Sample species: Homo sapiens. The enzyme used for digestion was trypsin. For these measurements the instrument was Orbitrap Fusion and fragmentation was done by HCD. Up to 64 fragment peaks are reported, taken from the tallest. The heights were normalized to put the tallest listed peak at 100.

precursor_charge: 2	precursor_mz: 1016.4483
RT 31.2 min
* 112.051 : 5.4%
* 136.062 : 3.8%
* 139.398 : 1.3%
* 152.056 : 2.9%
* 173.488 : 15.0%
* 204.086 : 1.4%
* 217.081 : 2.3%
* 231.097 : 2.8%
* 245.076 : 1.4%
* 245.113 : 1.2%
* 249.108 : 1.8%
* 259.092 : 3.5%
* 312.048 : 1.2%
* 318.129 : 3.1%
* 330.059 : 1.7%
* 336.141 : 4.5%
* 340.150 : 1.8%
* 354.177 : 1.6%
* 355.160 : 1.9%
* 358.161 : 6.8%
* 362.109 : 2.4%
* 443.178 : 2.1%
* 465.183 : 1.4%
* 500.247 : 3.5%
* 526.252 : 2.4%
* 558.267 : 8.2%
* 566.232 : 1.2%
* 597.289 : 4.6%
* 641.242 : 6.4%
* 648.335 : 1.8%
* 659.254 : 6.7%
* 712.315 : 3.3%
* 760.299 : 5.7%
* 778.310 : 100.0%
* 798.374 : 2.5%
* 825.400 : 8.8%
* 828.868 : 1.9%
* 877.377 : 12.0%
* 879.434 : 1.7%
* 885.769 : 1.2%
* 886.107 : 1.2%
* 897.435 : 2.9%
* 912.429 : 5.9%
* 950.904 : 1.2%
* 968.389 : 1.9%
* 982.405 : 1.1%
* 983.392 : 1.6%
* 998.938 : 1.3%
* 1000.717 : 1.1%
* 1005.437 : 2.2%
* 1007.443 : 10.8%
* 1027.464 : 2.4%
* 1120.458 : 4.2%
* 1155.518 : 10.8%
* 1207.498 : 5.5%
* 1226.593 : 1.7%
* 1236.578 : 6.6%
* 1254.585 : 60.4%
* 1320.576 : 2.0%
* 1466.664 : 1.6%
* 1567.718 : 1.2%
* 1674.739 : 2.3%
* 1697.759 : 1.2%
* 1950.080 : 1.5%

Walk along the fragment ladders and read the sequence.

Given a precursor m/z of 1016.4483 and a charge of 2+, the neutral mass equals 2030.882 Da.

Beginning at water plus a proton (19.018), read the y ions from the C-terminus:
y2 249.108: +230.090 = tentatively E + T, or M + V, order unknown
y3 336.141: +87.033 = S
y4 465.183: +129.042 = E
y5 566.232: +101.049 = T
y7 778.310: +212.078 = tentatively D + P, order unknown
y8 877.377: +99.067 = V
y9 1005.437: +128.060 = Q
y10 1120.458: +115.021 = D
y11 1207.498: +87.040 = S
y12 1320.576: +113.078 = L/I
y(n) 1674.739: +354.163 = an unread stretch
Interval from the last y ion to the full peptide (MH+): 357.15 = an unread stretch

For the b series, read from the N-terminus and start from a proton (1.007):
b2 259.092: +258.085 = a gap consistent with E + E
b3 358.161: +99.069 = V
b5 526.252: +168.091 = tentatively A + P, order unknown
b6 597.289: +71.037 = A
b7 712.315: +115.026 = D
b8 825.400: +113.085 = L/I
b9 912.429: +87.029 = S
b10 1027.464: +115.035 = D
b11 1155.518: +128.054 = Q
b12 1254.585: +99.067 = V
b14 1466.664: +212.079 = tentatively D + P, order unknown
b15 1567.718: +101.054 = T

Result: {258.085}V{168.091}ADLSDQV{212.079}TES{230.090}, incomplete where a mass is shown. Any L could be I.

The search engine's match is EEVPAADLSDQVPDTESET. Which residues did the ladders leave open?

- EE: calculated 258.085, observed 258.085
- PA: calculated 168.090, observed 168.091
- PD: calculated 212.080, observed 212.079
- ET: calculated 230.090, observed 230.090
Calculated mass 2030.880 Da; observed 2030.882 Da.

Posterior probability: 0.99
Ion assignments:
778.310  y(7)+
1254.585  b(12)+
877.377  y(8)+
1007.443  precursor-H2O++
1155.518  b(11)+
825.400  b(8)+
358.161  b(3)+
659.254  internal-PDTESE
1236.578  b(12)-H2O+
912.429  b(9)+
760.299  y(7)-H2O+
1207.498  y(11)+
597.289  b(6)+
336.141  y(3)+
1120.458  y(10)+
259.092  b(2)+
712.315  b(7)+
318.129  y(3)-H2O+
231.097  a(2)+
526.252  b(5)+
1027.464  b(10)+
217.081  internal-DT
1674.739  y(16)+
1005.437  y(9)+
443.178  internal-PDTE
1320.576  y(12)+
355.160  internal-PAAD
249.108  y(2)+
340.150  b(3)-H2O+
1226.593  a(12)+
1466.664  b(14)+
465.183  y(4)+
1567.718  b(15)+
566.232  y(5)+